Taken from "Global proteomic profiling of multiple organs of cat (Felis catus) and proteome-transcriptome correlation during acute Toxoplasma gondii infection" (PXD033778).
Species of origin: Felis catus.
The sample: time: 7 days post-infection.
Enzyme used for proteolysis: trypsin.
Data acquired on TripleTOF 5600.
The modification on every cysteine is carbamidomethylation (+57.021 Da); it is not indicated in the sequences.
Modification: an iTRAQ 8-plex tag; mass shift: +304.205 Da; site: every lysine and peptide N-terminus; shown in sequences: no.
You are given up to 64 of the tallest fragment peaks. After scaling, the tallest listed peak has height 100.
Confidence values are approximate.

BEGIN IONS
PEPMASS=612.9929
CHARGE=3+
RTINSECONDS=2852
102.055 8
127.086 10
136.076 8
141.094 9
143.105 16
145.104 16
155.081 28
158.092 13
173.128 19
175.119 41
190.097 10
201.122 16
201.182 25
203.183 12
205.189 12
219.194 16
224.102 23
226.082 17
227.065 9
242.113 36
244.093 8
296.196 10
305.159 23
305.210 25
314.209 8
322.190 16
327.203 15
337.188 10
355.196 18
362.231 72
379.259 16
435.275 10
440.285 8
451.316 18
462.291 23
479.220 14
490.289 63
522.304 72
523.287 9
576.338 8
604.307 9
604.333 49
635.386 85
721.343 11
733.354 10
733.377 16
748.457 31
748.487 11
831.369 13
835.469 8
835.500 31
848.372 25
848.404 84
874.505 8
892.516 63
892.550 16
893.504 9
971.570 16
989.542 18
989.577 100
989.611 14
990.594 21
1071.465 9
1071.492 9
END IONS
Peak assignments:
y1 175.119
y2 322.190
y3 435.275
y4 522.304
y5 635.386
y6 748.457
y7 835.500
y8 892.516
y9 989.577
b1 362.231
b2 490.289
b3 604.333
b4 733.377
b5 848.404
y1-NH3 158.092
y2-NH3 305.159
y8-H2O 874.505
y9-H2O 971.570
b5-NH3 831.369
b8-H2O 1071.492
a2 462.291
a3 576.338
int(PG-CO) 127.086
int(PG) 155.081
int(SL-CO) 173.128
int(SL) 201.122
int(PGS-H2O) 224.102
int(NE-H2O) 226.082
int(PGS) 242.113
int(NE) 244.093
int(SLL-H2O) 296.196
int(SLL) 314.209
int(PGSL) 355.196
imm. E 102.055
intact tag 305.210
Top hit: GQNEDPGSLLSLFR
Match confidence: 99%
Molecular formula: C73[13C]7H129N22[15N]O26 | Calculated mass: 1835.9684 Da | Precursor error: -6.3 ppm | Intensity explained: 74% | Neutral mass: 1835.957 Da